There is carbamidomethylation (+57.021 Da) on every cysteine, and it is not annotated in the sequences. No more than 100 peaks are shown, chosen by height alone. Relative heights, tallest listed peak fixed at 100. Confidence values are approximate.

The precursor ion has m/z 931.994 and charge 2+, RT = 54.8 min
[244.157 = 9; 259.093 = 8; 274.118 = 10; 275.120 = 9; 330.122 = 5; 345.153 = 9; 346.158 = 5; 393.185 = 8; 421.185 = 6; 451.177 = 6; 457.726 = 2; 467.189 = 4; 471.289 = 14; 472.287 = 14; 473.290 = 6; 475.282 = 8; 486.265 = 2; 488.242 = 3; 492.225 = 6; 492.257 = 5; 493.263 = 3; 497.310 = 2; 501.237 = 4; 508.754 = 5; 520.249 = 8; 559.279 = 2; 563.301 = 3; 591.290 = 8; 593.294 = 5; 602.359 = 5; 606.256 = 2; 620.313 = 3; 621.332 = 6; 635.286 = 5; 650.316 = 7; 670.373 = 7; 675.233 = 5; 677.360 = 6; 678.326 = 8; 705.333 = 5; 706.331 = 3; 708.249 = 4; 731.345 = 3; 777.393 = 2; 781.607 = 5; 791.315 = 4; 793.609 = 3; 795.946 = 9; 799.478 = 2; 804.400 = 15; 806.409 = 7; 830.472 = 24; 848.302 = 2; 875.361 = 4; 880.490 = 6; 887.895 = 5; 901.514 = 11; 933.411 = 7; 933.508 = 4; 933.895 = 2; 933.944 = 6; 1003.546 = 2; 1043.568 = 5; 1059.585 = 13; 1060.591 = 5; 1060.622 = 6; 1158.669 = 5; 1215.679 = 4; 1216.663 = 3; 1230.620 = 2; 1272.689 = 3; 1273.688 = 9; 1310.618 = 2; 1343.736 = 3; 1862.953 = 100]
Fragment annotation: 471.289 y4 | 830.472 y7 | 901.514 y8 | 1059.585 y10 | 1158.669 y11 | 1215.679 y12 | 1272.689 y13 | 1343.736 y14 | 274.118 b2 | 421.185 b3 | 520.249 b4 | 591.290 b5 | 705.333 b7 | 804.400 b8 | 393.185 a3 | 492.257 a4 | 563.301 a5 | 493.263 a4 iso1 | 706.331 b7 iso1 | 1060.591 y10 iso1
Match: (+43.01)-MVFVAGGVGTAPVYPQVK
Probability: 0.90
Alternative assignments: none
Chemical formula: C86H135N21O23S | Theoretical neutral mass: 1861.9760 Da | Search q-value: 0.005 | Measured neutral mass: 1861.973 Da | Residues whose order the peaks leave open: M1-V2, G9-T10, P12-Y14, P15-K18

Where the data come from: The enzyme used for digestion was trypsin.